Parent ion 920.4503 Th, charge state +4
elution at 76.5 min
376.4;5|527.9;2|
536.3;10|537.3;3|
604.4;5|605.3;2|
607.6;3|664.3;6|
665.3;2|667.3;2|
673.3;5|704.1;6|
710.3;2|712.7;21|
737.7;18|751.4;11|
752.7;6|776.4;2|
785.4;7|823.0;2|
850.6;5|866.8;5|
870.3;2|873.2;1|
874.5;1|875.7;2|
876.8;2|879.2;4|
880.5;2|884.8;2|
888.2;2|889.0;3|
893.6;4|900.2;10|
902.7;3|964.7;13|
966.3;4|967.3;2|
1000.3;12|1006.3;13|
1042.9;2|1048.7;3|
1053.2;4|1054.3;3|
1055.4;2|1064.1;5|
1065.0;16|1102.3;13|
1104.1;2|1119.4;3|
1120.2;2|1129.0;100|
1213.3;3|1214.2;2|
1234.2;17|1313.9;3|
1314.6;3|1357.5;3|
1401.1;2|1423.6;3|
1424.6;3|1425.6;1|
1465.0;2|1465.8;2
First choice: (tmt)-STAN(deam)GPDK(tmt)NEPEVEAEQPLC(cam)SSQSQC(cam)K(tmt)
Match confidence: 90%
Mods: a TMT 6/10/11-plex tag on the N-terminus, deamidation on N4, a TMT 6/10/11-plex tag on K8, carbamidomethylation on C20, carbamidomethylation on C26 and a TMT 6/10/11-plex tag on K27; Calculated monoisotopic mass: 3677.7758 Da; Matched intensity: 58%; Bonds covered: 13 of 26; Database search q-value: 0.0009; Precursor neutral mass: 3677.772 Da
Fragment ions: b17 2+ = 1129.0, y10 2+ = 712.7, b10 2+ = 737.7, b14 2+ = 964.7, b15 2+ = 1000.3, y4 = 751.4, b13 2+ = 900.2, y2 = 536.3, y3 = 664.3, b12 2+ = 850.6, b4 = 604.4, y6 = 966.3, y10 = 1423.6, b20 2+ = 1313.9, y2 isotope = 537.3, y10 isotope = 1424.6, y3 isotope = 665.3, y11 2+ = 776.4, y6 isotope = 967.3, b4 isotope = 605.3

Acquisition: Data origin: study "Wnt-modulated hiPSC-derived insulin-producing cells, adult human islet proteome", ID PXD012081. organism=Homo sapiens. Conditions of this sample: run type: fraction series; material: hiPSC-derived pancreatic endocrine cells and adult pancreatic islets (mixed in TMT pool); extract: basic pH reversed-phase peptide fraction. The proteins had been digested by trypsin. Fragmentation was carried out by CID, with Orbitrap Fusion as the instrument. MS2 resolution: low (0.5 m/z tolerance).